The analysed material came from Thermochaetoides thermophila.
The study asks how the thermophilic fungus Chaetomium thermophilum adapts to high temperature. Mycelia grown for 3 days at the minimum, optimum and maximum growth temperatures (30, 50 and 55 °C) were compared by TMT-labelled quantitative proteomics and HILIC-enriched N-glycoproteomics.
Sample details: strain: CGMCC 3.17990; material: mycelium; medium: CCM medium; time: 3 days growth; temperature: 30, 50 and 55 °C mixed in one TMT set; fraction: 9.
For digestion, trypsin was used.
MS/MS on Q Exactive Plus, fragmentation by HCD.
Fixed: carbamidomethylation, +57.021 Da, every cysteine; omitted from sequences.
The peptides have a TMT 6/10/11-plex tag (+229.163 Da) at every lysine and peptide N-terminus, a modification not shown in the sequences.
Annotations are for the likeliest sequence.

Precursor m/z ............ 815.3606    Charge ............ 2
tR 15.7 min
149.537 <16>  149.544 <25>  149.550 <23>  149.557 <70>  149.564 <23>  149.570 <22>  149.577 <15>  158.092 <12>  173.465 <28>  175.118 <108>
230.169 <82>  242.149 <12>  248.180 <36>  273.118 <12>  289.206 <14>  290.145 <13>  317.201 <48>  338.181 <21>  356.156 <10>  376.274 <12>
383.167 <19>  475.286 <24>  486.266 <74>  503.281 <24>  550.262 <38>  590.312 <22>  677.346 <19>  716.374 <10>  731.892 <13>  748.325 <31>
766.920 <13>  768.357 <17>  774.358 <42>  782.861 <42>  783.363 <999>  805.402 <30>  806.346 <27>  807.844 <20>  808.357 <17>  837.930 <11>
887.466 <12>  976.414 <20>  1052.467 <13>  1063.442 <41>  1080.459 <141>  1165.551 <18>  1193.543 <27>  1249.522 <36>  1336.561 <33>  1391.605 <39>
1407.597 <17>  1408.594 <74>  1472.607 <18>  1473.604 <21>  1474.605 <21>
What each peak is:
- 175.118: y1
- 290.145: y2
- 550.262: y4
- 317.201: b1
- 503.281: b2
- 590.312: b3
- 677.346: b4
- 805.402: b5
- 1080.459: b7
- 1193.543: b8
- 158.092: y1-NH3
- 273.118: y2-NH3
- 486.266: y4-CH4SO
- 976.414: y8-CH4SO
- 1249.522: y10-CH4SO
- 1063.442: b7-NH3
- 1391.605: b10-CH4SO
- 289.206: a1
- 475.286: a2
- 1052.467: a7
- 1165.551: a8
- 783.363: precursor-CH4SO++
- 230.169: whole tag
Matches:
- SWSSQCDLM(ox)DR, probability 99%
Formula: C63[13C]4H105N18[15N]O24S2
Theoretical neutral mass: 1628.7126 Da
Error: -3.6 ppm
Share of listed intensity explained: 71%
Residues whose order the peaks leave open: C6-D7